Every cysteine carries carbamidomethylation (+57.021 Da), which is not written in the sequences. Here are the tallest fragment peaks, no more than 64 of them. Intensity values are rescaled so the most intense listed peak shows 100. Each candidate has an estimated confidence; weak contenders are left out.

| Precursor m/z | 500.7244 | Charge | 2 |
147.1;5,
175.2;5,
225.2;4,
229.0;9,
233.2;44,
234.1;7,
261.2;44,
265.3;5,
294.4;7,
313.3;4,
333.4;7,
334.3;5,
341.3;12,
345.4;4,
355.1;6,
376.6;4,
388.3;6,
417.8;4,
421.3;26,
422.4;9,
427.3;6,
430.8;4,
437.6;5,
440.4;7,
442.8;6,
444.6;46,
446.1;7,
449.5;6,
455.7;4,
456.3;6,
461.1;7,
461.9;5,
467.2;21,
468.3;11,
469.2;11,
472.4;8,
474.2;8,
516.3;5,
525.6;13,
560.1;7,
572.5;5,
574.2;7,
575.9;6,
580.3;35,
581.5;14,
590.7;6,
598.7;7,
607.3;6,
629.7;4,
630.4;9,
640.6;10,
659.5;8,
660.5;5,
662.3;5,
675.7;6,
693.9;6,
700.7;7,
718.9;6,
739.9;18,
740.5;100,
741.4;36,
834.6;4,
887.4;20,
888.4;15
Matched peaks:
  147.1 y1 +K
  467.2 y3 +CC
  580.3 y4 +L
  740.5 y5 +C
  887.4 y6 +F
  444.6 y6++
  261.2 b2 +IF
  421.3 b3 +C
  516.3 b4-H2O
  233.2 a2
  422.4 b3 isotope
  581.5 y4 isotope
  741.4 y5 isotope
Proposed peptides:
1) IFCLCCK: 99%
Modified residues: only the fixed ones
Calculated monoisotopic mass: 999.4340 Da
Precursor error: +0.2 ppm
Intensity explained: 54%
Backbone bonds with an ion: 5 of 6
From protein: Testis expressed 48 (TEX48, A0A8D0RZV3)
Location: 11-17
Taxon: Sus scrofa
Stretches of unproven order: none

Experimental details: Taxon: Sus scrofa domesticus. Sample details: strain: Pietrain; material: epididymal spermatozoa; health: mature fertile; fraction: gel band 17; extract: SDS extraction, SDS-PAGE in-gel tryptic digest. For digestion, trypsin was used. Fragmentation by CID; spectra measured on LTQ Orbitrap Velos. Fragment m/z values are accurate only to about 0.5.